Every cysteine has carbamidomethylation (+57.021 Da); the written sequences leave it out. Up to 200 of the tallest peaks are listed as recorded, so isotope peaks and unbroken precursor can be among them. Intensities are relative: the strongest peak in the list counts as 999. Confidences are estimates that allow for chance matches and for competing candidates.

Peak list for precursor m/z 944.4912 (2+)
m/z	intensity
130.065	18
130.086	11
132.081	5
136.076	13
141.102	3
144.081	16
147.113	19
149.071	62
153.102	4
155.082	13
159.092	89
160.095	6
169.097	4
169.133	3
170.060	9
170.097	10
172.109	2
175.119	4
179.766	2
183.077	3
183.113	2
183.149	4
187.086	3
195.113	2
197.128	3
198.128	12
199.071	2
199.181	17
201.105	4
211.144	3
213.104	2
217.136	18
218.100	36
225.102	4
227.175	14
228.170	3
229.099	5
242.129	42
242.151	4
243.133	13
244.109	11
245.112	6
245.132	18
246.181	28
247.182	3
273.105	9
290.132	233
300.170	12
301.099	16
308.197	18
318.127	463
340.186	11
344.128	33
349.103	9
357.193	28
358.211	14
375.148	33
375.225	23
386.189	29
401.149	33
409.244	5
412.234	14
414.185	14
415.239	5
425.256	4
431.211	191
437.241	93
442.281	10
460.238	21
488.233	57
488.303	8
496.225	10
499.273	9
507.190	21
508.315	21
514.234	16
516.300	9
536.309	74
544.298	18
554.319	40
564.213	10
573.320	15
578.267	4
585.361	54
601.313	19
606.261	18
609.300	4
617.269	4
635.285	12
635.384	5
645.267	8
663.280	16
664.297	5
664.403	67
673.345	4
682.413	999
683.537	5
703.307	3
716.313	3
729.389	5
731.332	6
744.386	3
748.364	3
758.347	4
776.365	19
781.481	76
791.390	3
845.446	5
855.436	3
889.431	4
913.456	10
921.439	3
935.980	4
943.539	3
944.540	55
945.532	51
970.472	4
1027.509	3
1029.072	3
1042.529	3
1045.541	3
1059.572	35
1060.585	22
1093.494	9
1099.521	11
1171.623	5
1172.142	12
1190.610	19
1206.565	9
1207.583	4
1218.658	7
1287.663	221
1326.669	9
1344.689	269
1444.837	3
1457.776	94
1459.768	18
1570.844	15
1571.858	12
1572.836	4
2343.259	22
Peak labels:
ion	m/z
y1+	147.113
y2+	246.181
y3+	375.225
y4+	488.303
y5+	585.361
y6+	682.413
y7+	781.481
y9+	1059.572
y10+	1190.610
y11+	1287.663
y12+	1344.689
y13+	1457.776
y13++	729.389
y14+	1570.844
b2+	318.127
b3+	431.211
b4+	544.298
b5+	601.313
b10+	1206.565
y1-NH3+	130.086
y2-H2O+	228.170
y6-H2O+	664.403
y12-H2O+	1326.669
a2+	290.132
a4+	516.300
a5+	573.320
p-NH3++	935.980
int(GP)	155.082
int(VP-CO)	169.133
int(PI-CO)	183.149
int(PP)	195.113
int(VP)	197.128
int(IL-CO)	199.181
int(PM-CO)	201.105
int(PI)	211.144
int(MI-CO)	217.136
int(IL)	227.175
int(PM)	229.099
int(IE)	243.133
int(MI)	245.132
int(PPI)	308.197
int(PIE)	340.186
int(PMD)	344.128
int(GPMD)	401.149
int(MILG)	415.239
int(PPIE)	437.241
int(PMDY)	507.190
int(PPIEV)	536.309
int(PMDYV)	606.261
int(PMDYVP)	703.307
imm(Y)	136.076
imm(W)	159.092
imm(W) iso1	160.095
y2+ iso1	247.182
y14+ iso1	1571.858
Proposed sequence: WMILGPMDYVPPIEVK [99%]
PTMs: none; Chemical formula: C90H138N18O22S2; Calculated mass: 1886.9675 Da; Mass error: +0.2 ppm; Intensity explained: 77%; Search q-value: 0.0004; From protein: Major vault protein (NEMVEDRAFT_v1g238247, A7RH80); Protein positions: 370-385; Residues the ladder does not order: W1-M2, D8-Y9

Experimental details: The sample was obtained from Nematostella vectensis. Proteolytic enzyme: trypsin. Mass spectrometer used: Q Exactive. Multiply charged fragments may be listed at their singly charged m/z, since the data were charge-deconvoluted.